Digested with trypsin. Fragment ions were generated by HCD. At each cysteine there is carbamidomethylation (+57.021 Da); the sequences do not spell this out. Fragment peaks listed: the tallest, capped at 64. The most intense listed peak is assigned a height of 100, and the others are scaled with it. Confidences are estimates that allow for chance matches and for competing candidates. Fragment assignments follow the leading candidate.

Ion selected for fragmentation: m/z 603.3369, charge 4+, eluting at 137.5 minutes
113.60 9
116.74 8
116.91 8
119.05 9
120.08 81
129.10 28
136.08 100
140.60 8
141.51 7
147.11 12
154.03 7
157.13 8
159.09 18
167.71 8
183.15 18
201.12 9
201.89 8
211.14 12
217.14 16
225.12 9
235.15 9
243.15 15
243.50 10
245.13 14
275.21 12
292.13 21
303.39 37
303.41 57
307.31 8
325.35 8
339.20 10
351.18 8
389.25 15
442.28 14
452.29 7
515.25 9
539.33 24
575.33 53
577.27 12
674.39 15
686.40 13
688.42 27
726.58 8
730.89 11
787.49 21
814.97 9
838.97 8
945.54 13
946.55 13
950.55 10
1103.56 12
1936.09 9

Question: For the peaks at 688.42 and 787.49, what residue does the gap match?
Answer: The distance between the peaks is 99.07, which fits the residue mass of valine (V), 99.07.

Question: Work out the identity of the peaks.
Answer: imm. Y 136.08, imm. F 120.08, y4 575.33, y1-H2O 129.10, y5 688.42, y6 787.49, internal-PL-CO 183.15, imm. W 159.09, a2 217.14, internal-NK 243.15, y3 389.25, b2 245.13, y2 275.21, internal-PL 211.14, b9 1103.56, y1 147.11, b12²⁺ 730.89, y7 950.55, internal-PLQ 339.20

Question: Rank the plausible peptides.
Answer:
1. FPLQFQADRPFLYVIWNKK (prob. 0.99)